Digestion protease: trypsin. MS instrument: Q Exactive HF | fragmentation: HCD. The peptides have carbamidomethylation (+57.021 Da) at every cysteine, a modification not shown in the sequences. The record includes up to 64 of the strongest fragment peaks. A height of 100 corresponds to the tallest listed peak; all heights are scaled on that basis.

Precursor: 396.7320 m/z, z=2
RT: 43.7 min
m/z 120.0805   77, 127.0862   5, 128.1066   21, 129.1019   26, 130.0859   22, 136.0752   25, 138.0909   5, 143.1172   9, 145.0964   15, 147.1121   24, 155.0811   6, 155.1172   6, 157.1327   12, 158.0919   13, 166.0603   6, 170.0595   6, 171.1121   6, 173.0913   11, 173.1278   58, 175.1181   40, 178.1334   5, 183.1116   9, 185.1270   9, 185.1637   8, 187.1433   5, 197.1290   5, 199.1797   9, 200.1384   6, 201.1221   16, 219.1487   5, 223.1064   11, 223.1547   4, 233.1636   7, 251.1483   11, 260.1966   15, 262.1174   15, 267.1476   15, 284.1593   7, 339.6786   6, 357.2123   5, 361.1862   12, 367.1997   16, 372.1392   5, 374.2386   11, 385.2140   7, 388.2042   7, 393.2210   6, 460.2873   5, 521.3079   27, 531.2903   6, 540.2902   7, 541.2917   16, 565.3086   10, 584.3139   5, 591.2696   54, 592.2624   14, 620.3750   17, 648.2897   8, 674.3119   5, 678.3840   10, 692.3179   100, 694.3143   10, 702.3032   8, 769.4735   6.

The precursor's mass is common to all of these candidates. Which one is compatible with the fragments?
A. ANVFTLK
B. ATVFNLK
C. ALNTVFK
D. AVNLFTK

Answer: B, ATVFNLK. Matches among the b and y ions: 2 for A, 6 for B, 2 for C and 2 for D.

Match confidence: almost certain
Peak assignments:
- imm(F), 120.0805
- y1-H2O, 129.1019
- y1-NH3, 130.0859
- a2, 145.0964
- y1, 147.1121
- b2-H2O, 155.0811
- b2, 173.0913
- y2, 260.1966
- y3-NH3, 357.2123
- internal-VFN, 361.1862
- y3, 374.2386
- y4, 521.3079
- y5, 620.3750